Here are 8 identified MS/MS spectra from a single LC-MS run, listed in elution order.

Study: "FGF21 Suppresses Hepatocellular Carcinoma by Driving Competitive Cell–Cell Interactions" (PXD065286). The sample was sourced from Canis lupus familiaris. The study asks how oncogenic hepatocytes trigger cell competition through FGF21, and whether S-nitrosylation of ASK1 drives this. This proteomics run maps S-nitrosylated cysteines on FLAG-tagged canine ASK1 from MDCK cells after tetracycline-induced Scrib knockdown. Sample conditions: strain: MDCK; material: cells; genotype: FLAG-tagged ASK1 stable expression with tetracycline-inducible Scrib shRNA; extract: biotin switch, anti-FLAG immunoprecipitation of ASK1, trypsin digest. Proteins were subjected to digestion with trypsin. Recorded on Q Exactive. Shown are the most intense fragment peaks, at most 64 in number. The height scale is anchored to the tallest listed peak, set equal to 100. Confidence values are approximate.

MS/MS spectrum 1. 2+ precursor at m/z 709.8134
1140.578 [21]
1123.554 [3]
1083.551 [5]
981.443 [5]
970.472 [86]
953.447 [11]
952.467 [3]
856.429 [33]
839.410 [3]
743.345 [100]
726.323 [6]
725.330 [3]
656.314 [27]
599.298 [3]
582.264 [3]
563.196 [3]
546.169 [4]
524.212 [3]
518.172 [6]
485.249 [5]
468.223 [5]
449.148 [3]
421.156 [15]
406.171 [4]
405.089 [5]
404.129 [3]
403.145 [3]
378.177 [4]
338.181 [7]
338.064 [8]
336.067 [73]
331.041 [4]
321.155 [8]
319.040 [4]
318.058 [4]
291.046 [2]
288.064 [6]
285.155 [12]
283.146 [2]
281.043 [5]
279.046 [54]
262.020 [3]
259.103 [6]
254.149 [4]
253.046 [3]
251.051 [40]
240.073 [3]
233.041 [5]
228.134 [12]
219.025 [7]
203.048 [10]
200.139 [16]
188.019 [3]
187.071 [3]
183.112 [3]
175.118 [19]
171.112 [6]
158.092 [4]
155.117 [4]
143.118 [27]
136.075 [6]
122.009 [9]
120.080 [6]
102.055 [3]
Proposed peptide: C[+45.9877]EGINISGNFYR
Confidence in the match: 90%
Peak labels:
1140.578 [21] = y(10)
1123.554 [3] = y(10)-NH3
1083.551 [5] = y(9)
981.443 [5] = none
970.472 [86] = y(8)
953.447 [11] = y(8)-NH3
952.467 [3] = y(8)-H2O
856.429 [33] = y(7)
839.410 [3] = y(7)-NH3
743.345 [100] = y(6)
726.323 [6] = y(6)-NH3
725.330 [3] = y(6)-H2O
656.314 [27] = y(5)
599.298 [3] = none
582.264 [3] = y(4)-NH3
563.196 [3] = b(5)
546.169 [4] = b(5)-NH3
524.212 [3] = none
518.172 [6] = none
485.249 [5] = y(3)
468.223 [5] = y(3)-NH3
449.148 [3] = b(4)
421.156 [15] = a(4)
406.171 [4] = int. SGNF
405.089 [5] = none
404.129 [3] = none
403.145 [3] = none
378.177 [4] = none
338.181 [7] = y(2)
338.064 [8] = none
336.067 [73] = b(3)
331.041 [4] = none
321.155 [8] = y(2)-NH3
319.040 [4] = none
318.058 [4] = b(3)-H2O
291.046 [2] = none
288.064 [6] = none
285.155 [12] = int. GIN
283.146 [2] = none
281.043 [5] = none
279.046 [54] = b(2)
262.020 [3] = none
259.103 [6] = int. SGN
254.149 [4] = none
253.046 [3] = none
251.051 [40] = a(2)
240.073 [3] = none
233.041 [5] = none
228.134 [12] = int. IN
219.025 [7] = none
203.048 [10] = none
200.139 [16] = int. IN-CO
188.019 [3] = none
187.071 [3] = int. EG
183.112 [3] = none
175.118 [19] = y(1)
171.112 [6] = int. GI
158.092 [4] = y(1)-NH3
155.117 [4] = none
143.118 [27] = int. GI-CO
136.075 [6] = imm Y
122.009 [9] = a(1)
120.080 [6] = imm F
102.055 [3] = imm E

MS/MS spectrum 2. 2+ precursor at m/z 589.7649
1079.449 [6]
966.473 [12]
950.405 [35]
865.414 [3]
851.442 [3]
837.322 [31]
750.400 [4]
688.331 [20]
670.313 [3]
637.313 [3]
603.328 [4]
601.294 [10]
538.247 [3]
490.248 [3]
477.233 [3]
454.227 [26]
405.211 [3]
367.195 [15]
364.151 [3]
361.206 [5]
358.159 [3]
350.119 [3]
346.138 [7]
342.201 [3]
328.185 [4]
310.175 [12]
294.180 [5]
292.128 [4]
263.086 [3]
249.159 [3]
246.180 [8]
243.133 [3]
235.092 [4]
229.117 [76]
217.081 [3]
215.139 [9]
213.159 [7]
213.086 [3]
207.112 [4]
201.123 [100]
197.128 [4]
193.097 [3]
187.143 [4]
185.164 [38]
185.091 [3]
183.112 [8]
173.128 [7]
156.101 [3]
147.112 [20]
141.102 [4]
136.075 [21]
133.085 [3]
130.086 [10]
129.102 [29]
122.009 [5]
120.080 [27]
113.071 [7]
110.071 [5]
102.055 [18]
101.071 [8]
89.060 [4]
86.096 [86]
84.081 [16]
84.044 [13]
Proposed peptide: VELC[+45.9877]SFSGYK
Confidence in the match: 90%
Peak labels:
1079.449 [6] = y(9)
966.473 [12] = none
950.405 [35] = y(8)
865.414 [3] = none
851.442 [3] = none
837.322 [31] = y(7)
750.400 [4] = none
688.331 [20] = y(6)
670.313 [3] = y(6)-H2O
637.313 [3] = none
603.328 [4] = none
601.294 [10] = y(5)
538.247 [3] = none
490.248 [3] = none
477.233 [3] = none
454.227 [26] = y(4)
405.211 [3] = none
367.195 [15] = y(3)
364.151 [3] = none
361.206 [5] = none
358.159 [3] = none
350.119 [3] = int. LC[+45.9877]S
346.138 [7] = none
342.201 [3] = b(3)
328.185 [4] = none
310.175 [12] = y(2)
294.180 [5] = none
292.128 [4] = int. FSG
263.086 [3] = int. LC[+45.9877]
249.159 [3] = none
246.180 [8] = none
243.133 [3] = int. EL
235.092 [4] = int. LC[+45.9877]-CO
229.117 [76] = b(2)
217.081 [3] = none
215.139 [9] = int. EL-CO
213.159 [7] = none
213.086 [3] = none
207.112 [4] = none
201.123 [100] = a(2)
197.128 [4] = none
193.097 [3] = none
187.143 [4] = none
185.164 [38] = none
185.091 [3] = none
183.112 [8] = none
173.128 [7] = none
156.101 [3] = none
147.112 [20] = y(1)
141.102 [4] = none
136.075 [21] = imm Y
133.085 [3] = none
130.086 [10] = y(1)-NH3
129.102 [29] = y(1)-H2O
122.009 [5] = none
120.080 [27] = imm F
113.071 [7] = none
110.071 [5] = none
102.055 [18] = imm E
101.071 [8] = none
89.060 [4] = none
86.096 [86] = imm L/I
84.081 [16] = imm K-NH3
84.044 [13] = imm E-H2O
Apparently also in the isolation window: LVDTFLEDVK/2 at m/z 589.82, with b(2) 213.159, y(2) 246.180, b(3) 328.185, y(3) 361.206, y(4) 490.248, y(5) 603.328, y(6) 750.400, y(7) 851.442, y(8) 966.473

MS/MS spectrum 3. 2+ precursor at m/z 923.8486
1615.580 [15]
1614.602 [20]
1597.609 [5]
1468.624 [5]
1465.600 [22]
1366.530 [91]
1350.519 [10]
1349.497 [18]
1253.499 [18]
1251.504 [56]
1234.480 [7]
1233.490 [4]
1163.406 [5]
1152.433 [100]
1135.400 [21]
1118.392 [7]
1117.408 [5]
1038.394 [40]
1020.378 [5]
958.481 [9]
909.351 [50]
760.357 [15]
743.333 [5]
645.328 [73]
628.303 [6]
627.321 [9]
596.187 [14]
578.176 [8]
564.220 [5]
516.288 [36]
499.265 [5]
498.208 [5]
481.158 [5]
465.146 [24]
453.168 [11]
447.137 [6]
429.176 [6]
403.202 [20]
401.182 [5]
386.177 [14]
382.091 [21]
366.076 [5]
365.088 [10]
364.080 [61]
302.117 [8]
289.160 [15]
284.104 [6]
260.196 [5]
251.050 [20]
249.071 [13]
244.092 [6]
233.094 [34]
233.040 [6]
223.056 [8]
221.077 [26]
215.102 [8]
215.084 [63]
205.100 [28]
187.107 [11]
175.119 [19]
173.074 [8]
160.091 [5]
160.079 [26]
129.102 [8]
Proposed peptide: MTC[+45.9877]VDVNEC[+45.9877]DELNNR
Confidence in the match: 90%
Peak labels:
1615.580 [15] = none
1614.602 [20] = y(13)
1597.609 [5] = none
1468.624 [5] = none
1465.600 [22] = y(12)
1366.530 [91] = y(11)
1350.519 [10] = none
1349.497 [18] = y(11)-NH3
1253.499 [18] = none
1251.504 [56] = y(10)
1234.480 [7] = y(10)-NH3
1233.490 [4] = y(10)-H2O
1163.406 [5] = none
1152.433 [100] = y(9)
1135.400 [21] = y(9)-NH3
1118.392 [7] = none
1117.408 [5] = none
1038.394 [40] = y(8)
1020.378 [5] = y(8)-H2O
958.481 [9] = none
909.351 [50] = y(7)
760.357 [15] = y(6)
743.333 [5] = y(6)-NH3
645.328 [73] = y(5)
628.303 [6] = y(5)-NH3
627.321 [9] = y(5)-H2O
596.187 [14] = b(5)
578.176 [8] = b(5)-H2O
564.220 [5] = none
516.288 [36] = y(4)
499.265 [5] = y(4)-NH3
498.208 [5] = none
481.158 [5] = b(4)
465.146 [24] = int. TC[+45.9877]VD
453.168 [11] = none
447.137 [6] = none
429.176 [6] = none
403.202 [20] = y(3)
401.182 [5] = none
386.177 [14] = y(3)-NH3
382.091 [21] = b(3)
366.076 [5] = none
365.088 [10] = none
364.080 [61] = b(3)-H2O
302.117 [8] = none
289.160 [15] = y(2)
284.104 [6] = none
260.196 [5] = none
251.050 [20] = int. TC[+45.9877]
249.071 [13] = int. C[+45.9877]V
244.092 [6] = int. NE
233.094 [34] = b(2)
233.040 [6] = int. TC[+45.9877]-H2O
223.056 [8] = int. TC[+45.9877]-CO
221.077 [26] = int. C[+45.9877]V-CO
215.102 [8] = int. VD
215.084 [63] = b(2)-H2O
205.100 [28] = a(2)
187.107 [11] = int. VD-CO
175.119 [19] = y(1)
173.074 [8] = none
160.091 [5] = none
160.079 [26] = none
129.102 [8] = none

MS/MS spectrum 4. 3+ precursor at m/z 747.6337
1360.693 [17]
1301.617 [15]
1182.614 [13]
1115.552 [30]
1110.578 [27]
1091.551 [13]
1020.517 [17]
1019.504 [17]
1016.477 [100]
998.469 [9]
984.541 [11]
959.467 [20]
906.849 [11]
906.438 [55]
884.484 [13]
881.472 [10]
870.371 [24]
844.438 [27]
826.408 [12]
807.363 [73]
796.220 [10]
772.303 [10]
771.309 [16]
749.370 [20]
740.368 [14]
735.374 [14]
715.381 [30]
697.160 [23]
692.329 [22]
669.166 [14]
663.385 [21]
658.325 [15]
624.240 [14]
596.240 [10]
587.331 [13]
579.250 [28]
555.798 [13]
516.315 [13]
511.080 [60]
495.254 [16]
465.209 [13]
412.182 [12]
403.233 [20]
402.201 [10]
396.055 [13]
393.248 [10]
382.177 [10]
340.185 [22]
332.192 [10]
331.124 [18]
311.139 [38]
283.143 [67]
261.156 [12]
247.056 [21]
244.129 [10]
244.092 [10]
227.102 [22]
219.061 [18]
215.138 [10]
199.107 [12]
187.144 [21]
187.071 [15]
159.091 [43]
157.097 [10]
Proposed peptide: VGSGEPC[+45.9877]C[+45.9877]DWVGDEGAGHFVK
Confidence in the match: 90%
Peak labels:
1360.693 [17] = none
1301.617 [15] = y(12)
1182.614 [13] = none
1115.552 [30] = y(11)
1110.578 [27] = none
1091.551 [13] = none
1020.517 [17] = none
1019.504 [17] = none
1016.477 [100] = y(10)
998.469 [9] = y(10)-H2O
984.541 [11] = none
959.467 [20] = y(9)
906.849 [11] = none
906.438 [55] = none
884.484 [13] = none
881.472 [10] = none
870.371 [24] = none
844.438 [27] = y(8)
826.408 [12] = y(8)-H2O
807.363 [73] = none
796.220 [10] = none
772.303 [10] = none
771.309 [16] = none
749.370 [20] = none
740.368 [14] = none
735.374 [14] = none
715.381 [30] = y(7)
697.160 [23] = int. PC[+45.9877]C[+45.9877]DW
692.329 [22] = none
669.166 [14] = none
663.385 [21] = none
658.325 [15] = none
624.240 [14] = none
596.240 [10] = none
587.331 [13] = y(5)
579.250 [28] = none
555.798 [13] = none
516.315 [13] = none
511.080 [60] = int. PC[+45.9877]C[+45.9877]D
495.254 [16] = none
465.209 [13] = none
412.182 [12] = b(5)-H2O
403.233 [20] = none
402.201 [10] = none
396.055 [13] = int. PC[+45.9877]C[+45.9877]
393.248 [10] = y(3)
382.177 [10] = none
340.185 [22] = none
332.192 [10] = none
331.124 [18] = int. GSGE
311.139 [38] = none
283.143 [67] = b(4)-H2O
261.156 [12] = none
247.056 [21] = none
244.129 [10] = b(3)
244.092 [10] = none
227.102 [22] = none
219.061 [18] = none
215.138 [10] = none
199.107 [12] = none
187.144 [21] = none
187.071 [15] = none
159.091 [43] = imm W
157.097 [10] = b(2)

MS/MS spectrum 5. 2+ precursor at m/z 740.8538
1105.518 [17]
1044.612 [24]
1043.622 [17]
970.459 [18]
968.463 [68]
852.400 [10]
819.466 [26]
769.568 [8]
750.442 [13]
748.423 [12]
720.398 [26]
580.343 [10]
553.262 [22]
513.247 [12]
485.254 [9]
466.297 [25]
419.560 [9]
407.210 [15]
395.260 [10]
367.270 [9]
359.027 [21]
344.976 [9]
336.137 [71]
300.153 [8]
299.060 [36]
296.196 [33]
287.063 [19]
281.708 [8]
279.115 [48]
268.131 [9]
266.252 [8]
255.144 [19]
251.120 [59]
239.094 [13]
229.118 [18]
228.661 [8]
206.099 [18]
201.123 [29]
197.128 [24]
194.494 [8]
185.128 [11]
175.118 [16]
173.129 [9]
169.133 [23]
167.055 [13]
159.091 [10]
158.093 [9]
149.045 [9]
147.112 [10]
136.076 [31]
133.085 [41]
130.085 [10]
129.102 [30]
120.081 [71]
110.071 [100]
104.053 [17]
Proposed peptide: DLFHC[+45.9877]VSFTLPR
Confidence in the match: 90%
Peak labels:
1105.518 [17] = y(9)
1044.612 [24] = none
1043.622 [17] = none
970.459 [18] = none
968.463 [68] = y(8)
852.400 [10] = none
819.466 [26] = y(7)
769.568 [8] = none
750.442 [13] = none
748.423 [12] = none
720.398 [26] = y(6)
580.343 [10] = none
553.262 [22] = y(9)^2+
513.247 [12] = b(4)
485.254 [9] = none
466.297 [25] = none
419.560 [9] = none
407.210 [15] = none
395.260 [10] = none
367.270 [9] = none
359.027 [21] = none
344.976 [9] = none
336.137 [71] = none
300.153 [8] = none
299.060 [36] = none
296.196 [33] = none
287.063 [19] = none
281.708 [8] = none
279.115 [48] = none
268.131 [9] = none
266.252 [8] = none
255.144 [19] = y(2)-NH3
251.120 [59] = none
239.094 [13] = none
229.118 [18] = b(2)
228.661 [8] = none
206.099 [18] = none
201.123 [29] = a(2)
197.128 [24] = none
194.494 [8] = none
185.128 [11] = none
175.118 [16] = y(1)
173.129 [9] = none
169.133 [23] = none
167.055 [13] = none
159.091 [10] = none
158.093 [9] = y(1)-NH3
149.045 [9] = none
147.112 [10] = none
136.076 [31] = none
133.085 [41] = none
130.085 [10] = none
129.102 [30] = none
120.081 [71] = imm F
110.071 [100] = imm H
104.053 [17] = none

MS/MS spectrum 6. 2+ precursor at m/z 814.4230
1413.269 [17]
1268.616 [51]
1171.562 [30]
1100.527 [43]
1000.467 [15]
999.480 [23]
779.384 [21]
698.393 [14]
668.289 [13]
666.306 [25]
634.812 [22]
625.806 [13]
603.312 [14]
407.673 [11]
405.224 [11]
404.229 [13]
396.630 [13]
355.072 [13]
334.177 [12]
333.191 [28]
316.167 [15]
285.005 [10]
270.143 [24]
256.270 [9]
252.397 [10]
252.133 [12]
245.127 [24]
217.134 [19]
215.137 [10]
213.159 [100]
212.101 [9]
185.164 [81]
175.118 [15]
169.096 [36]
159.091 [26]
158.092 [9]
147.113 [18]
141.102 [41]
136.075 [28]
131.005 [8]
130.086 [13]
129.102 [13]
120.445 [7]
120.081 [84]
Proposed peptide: VLFPATGYLC[+45.9877]LAWK
Confidence in the match: 90%
Peak labels:
1413.269 [17] = none
1268.616 [51] = y(11)
1171.562 [30] = y(10)
1100.527 [43] = y(9)
1000.467 [15] = none
999.480 [23] = y(8)
779.384 [21] = y(6)
698.393 [14] = none
668.289 [13] = none
666.306 [25] = y(5)
634.812 [22] = y(11)^2+
625.806 [13] = y(11)-H2O^2+
603.312 [14] = int. PATGYL
407.673 [11] = none
405.224 [11] = none
404.229 [13] = y(3)
396.630 [13] = none
355.072 [13] = none
334.177 [12] = int. GYL
333.191 [28] = y(2)
316.167 [15] = y(2)-NH3
285.005 [10] = none
270.143 [24] = int. PAT
256.270 [9] = none
252.397 [10] = none
252.133 [12] = int. PAT-H2O
245.127 [24] = int. FP
217.134 [19] = int. FP-CO
215.137 [10] = none
213.159 [100] = b(2)
212.101 [9] = none
185.164 [81] = a(2)
175.118 [15] = none
169.096 [36] = int. PA
159.091 [26] = imm W
158.092 [9] = none
147.113 [18] = y(1)
141.102 [41] = int. PA-CO
136.075 [28] = imm Y
131.005 [8] = none
130.086 [13] = y(1)-NH3
129.102 [13] = y(1)-H2O
120.445 [7] = none
120.081 [84] = imm F

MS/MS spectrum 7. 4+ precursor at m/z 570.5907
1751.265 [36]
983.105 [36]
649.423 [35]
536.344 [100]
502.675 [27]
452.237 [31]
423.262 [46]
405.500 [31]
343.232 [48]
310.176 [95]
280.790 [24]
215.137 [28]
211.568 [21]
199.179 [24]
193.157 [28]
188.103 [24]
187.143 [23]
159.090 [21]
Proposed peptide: LKTPAWYLKSIVETILIYK
Confidence in the match: 90%
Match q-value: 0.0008
Peak labels:
1751.265 [36] = none
983.105 [36] = none
649.423 [35] = y(5)
536.344 [100] = y(4)
502.675 [27] = none
452.237 [31] = none
423.262 [46] = y(3)
405.500 [31] = none
343.232 [48] = b(3)
310.176 [95] = y(2)
280.790 [24] = none
215.137 [28] = int. TI
211.568 [21] = none
199.179 [24] = none
193.157 [28] = none
188.103 [24] = none
187.143 [23] = int. TI-CO
159.090 [21] = imm W

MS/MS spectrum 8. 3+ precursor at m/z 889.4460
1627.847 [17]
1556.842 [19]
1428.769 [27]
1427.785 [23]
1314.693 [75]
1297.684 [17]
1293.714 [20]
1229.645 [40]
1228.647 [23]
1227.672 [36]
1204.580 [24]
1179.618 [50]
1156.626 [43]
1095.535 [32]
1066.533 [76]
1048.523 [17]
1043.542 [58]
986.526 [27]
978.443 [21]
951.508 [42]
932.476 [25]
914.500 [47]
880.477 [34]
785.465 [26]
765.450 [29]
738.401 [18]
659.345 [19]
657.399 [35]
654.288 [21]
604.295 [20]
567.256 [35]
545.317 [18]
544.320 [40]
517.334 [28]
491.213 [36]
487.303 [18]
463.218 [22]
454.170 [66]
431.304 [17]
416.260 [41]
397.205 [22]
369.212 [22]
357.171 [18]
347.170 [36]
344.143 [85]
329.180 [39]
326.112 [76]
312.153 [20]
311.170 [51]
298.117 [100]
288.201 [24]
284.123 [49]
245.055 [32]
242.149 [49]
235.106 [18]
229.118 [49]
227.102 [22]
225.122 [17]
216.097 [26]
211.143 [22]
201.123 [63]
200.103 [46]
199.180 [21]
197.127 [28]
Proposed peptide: DLDFIQDMPEGLLLDADTFSALVK
Confidence in the match: 90%
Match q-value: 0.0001
Peak labels:
1627.847 [17] = none
1556.842 [19] = none
1428.769 [27] = none
1427.785 [23] = none
1314.693 [75] = none
1297.684 [17] = none
1293.714 [20] = none
1229.645 [40] = none
1228.647 [23] = none
1227.672 [36] = none
1204.580 [24] = none
1179.618 [50] = y(11)
1156.626 [43] = none
1095.535 [32] = none
1066.533 [76] = y(10)
1048.523 [17] = y(10)-H2O
1043.542 [58] = none
986.526 [27] = none
978.443 [21] = none
951.508 [42] = y(9)
932.476 [25] = none
914.500 [47] = none
880.477 [34] = y(8)
785.465 [26] = none
765.450 [29] = y(7)
738.401 [18] = none
659.345 [19] = none
657.399 [35] = none
654.288 [21] = none
604.295 [20] = b(5)
567.256 [35] = none
545.317 [18] = none
544.320 [40] = none
517.334 [28] = y(5)
491.213 [36] = b(4)
487.303 [18] = none
463.218 [22] = a(4)
454.170 [66] = none
431.304 [17] = none
416.260 [41] = none
397.205 [22] = int. PEGL
369.212 [22] = none
357.171 [18] = none
347.170 [36] = none
344.143 [85] = b(3)
329.180 [39] = none
326.112 [76] = none
312.153 [20] = none
311.170 [51] = none
298.117 [100] = none
288.201 [24] = none
284.123 [49] = int. PEG
245.055 [32] = none
242.149 [49] = none
235.106 [18] = none
229.118 [49] = b(2)
227.102 [22] = none
225.122 [17] = none
216.097 [26] = none
211.143 [22] = none
201.123 [63] = a(2)
200.103 [46] = none
199.180 [21] = none
197.127 [28] = none